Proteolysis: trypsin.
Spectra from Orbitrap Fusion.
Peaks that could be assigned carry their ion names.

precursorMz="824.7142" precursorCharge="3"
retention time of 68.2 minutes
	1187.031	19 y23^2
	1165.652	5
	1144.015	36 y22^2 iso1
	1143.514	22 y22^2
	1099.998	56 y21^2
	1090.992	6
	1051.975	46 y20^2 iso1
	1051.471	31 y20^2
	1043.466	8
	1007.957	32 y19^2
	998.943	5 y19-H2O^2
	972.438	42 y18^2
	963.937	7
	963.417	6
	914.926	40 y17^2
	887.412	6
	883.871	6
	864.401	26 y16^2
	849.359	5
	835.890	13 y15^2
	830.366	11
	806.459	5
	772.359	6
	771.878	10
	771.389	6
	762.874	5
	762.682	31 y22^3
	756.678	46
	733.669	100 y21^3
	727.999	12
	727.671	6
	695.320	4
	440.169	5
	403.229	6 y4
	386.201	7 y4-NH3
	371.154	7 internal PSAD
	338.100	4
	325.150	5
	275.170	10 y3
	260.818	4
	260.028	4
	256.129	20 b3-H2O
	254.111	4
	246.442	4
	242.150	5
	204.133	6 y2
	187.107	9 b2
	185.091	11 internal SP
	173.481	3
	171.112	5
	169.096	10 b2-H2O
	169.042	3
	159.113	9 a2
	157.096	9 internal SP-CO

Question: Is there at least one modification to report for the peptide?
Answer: No, nothing to report.

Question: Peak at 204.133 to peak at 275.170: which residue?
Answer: Delta = 71.037; match: alanine (A) (residue mass 71.037).

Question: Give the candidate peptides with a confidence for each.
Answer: VSSPSADTGGAQSDRDEYFVQAGK (secure, 99%)